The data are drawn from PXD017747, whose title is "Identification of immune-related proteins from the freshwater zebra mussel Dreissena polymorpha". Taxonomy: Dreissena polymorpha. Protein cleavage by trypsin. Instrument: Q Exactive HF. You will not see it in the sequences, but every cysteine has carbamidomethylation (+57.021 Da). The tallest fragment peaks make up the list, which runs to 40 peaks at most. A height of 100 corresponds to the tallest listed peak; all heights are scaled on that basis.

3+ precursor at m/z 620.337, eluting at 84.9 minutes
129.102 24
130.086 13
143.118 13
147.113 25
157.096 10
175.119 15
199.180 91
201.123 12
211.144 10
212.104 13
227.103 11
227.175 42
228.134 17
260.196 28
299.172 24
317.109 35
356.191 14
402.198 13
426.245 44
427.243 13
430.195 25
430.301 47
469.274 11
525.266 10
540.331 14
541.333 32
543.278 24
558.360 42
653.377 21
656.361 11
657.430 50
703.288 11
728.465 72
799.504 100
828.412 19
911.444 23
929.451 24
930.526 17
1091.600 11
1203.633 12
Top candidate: LLSGGDLGDTMAAVQGLLK
P(correct): 99%
Modifications: none
Chemical formula: C80H139N21O27S
Share of listed intensity explained: 76%
Bonds covered: 12 of 18
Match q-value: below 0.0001
Source protein: SH3 domain-containing protein (DPMN_194384, A0A9D3XYY4)
Precursor neutral mass: 1857.989 Da
Order taken from the database: S3-D6, G8-D9, G16-L17
Peak identities:
  147.113 y1
  260.196 y2
  430.301 y4
  558.360 y5
  657.430 y6
  728.465 y7
  799.504 y8
  1203.633 y12
  227.175 b2
  543.278 b6
  656.361 b7
  828.412 b9
  929.451 b10
  129.102 y1-H2O
  130.086 y1-NH3
  541.333 y5-NH3
  525.266 b6-H2O
  911.444 b10-H2O
  199.180 a2
  201.123 LS internal
  228.134 VQ internal
  299.172 AVQ internal
  317.109 SGGD internal
  356.191 AVQG internal